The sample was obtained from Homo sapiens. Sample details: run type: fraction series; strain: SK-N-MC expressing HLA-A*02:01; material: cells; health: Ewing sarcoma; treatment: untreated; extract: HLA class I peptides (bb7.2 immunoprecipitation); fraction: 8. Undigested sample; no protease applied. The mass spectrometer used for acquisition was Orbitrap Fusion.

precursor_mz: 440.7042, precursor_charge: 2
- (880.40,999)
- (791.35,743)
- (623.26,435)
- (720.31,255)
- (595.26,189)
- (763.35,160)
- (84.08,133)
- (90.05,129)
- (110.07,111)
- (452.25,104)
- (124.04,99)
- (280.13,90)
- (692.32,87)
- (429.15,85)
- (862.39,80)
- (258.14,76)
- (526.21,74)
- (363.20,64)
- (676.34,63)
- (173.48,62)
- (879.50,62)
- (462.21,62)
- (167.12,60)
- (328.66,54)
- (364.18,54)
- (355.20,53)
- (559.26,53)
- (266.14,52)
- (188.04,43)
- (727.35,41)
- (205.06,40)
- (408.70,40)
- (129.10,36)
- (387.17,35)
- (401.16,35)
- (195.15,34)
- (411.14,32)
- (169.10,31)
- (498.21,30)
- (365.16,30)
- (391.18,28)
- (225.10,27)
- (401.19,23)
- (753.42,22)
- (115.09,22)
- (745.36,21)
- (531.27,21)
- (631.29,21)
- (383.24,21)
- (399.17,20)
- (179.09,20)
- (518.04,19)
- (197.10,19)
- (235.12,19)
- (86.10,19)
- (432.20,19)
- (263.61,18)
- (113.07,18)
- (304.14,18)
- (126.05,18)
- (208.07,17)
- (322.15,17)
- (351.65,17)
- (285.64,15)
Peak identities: 90.05: y(1) +A; 258.14: y(3) +PA; 355.20: y(4) +P; 452.25: y(5) +P; 676.34: y(7) +SH; 205.06: b(2) +GM[Oxidation]; 429.15: b(4) +SH; 526.21: b(5) +P; 263.61: b(5)^2; 623.26: b(6) +P; 720.31: b(7) +P; 791.35: b(8) +A; 365.16: b(4)-CH4SO; 411.14: b(4)-H2O; 462.21: b(5)-CH4SO; 559.26: b(6)-CH4SO; 351.65: b(7)-H2O^2; 727.35: b(8)-CH4SO; 387.17: b(8)-H2O^2; 401.16: a(4); 498.21: a(5); 595.26: a(6); 692.32: a(7); 763.35: a(8); 408.70: prec-CH4SO^2; 880.40: prec; 169.10: int(PA); 197.10: int(SH-CO); 225.10: int(SH); 235.12: int(HP); 304.14: int(SHP-H2O); 322.15: int(SHP); 363.20: int(PPPA); 110.07: imm H
Peptide matches:
1. GM[Oxidation]SHPPPAA (99%)
Formula: C37H57N11O12S; Error: +3.4 ppm; Residues whose order the peaks leave open: G1-M2, S3-H4